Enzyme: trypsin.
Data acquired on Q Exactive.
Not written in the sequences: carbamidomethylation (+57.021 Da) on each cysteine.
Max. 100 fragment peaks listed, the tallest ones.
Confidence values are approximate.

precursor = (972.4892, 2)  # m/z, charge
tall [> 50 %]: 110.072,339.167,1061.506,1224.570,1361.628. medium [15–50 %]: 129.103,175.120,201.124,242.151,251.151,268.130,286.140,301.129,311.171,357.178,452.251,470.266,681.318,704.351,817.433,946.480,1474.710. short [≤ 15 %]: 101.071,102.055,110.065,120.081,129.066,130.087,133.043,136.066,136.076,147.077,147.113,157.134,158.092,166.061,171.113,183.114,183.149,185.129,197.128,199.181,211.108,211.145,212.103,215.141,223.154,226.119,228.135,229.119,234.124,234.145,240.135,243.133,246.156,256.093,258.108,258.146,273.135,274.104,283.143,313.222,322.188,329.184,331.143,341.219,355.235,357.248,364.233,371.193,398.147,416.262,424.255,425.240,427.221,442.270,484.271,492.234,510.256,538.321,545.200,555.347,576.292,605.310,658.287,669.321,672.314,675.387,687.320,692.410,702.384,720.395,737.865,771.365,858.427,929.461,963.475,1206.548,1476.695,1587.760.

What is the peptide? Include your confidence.
EVGALLHYDEIQCGLAR [0.99]

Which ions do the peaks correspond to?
{"y10+": 1224.570, "y11+": 1361.628, "y9+": 1061.506, "imm. H": 110.072, "b4-H2O+": 339.167, "y11++": 681.318, "y8+": 946.480, "b4+": 357.178, "y12+": 1474.710, "y1+": 175.120, "int. LH": 251.151, "y7+": 817.433, "b5-H2O+": 452.251, "a2+": 201.124, "b3+": 286.140, "b3-H2O+": 268.130, "int. IQ": 242.151, "b5+": 470.266, "y6+": 704.351, "int. HY": 301.129, "int. HY-CO": 273.135, "int. EIQ": 371.193, "y5+": 576.292, "int. LH-CO": 223.154, "b2-H2O+": 211.108, "a5+": 442.270, "precursor-H2O++": 963.475, "int. AL": 185.129, "imm. Y": 136.076, "int. VGA": 228.135, "y4+": 416.262, "int. AL-CO": 157.134, "b2+": 229.119, "imm. C(cam)": 133.043, "imm. Q": 101.071, "a4+": 329.184, "int. EI": 243.133, "int. GALL": 355.235, "int. VGAL": 341.219, "y1-NH3+": 158.092, "a1+": 102.055, "y2+": 246.156, "int. GL": 171.113, "y15++": 858.427, "y6-NH3+": 687.320, "int. LLH": 364.233, "a3+": 258.146, "y12++": 737.865, "y8-NH3+": 929.461, "y11-H2O++": 672.314, "int. HYDE": 545.200, "int. CGL": 331.143, "int. GA": 129.066, "y10-H2O+": 1206.548, "int. EI-CO": 215.141}

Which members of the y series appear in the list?
y1, y2, y4, y5, y6, y7, y8, y9, y10, y11, y12 and y15.

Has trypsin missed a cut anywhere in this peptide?
No site was missed.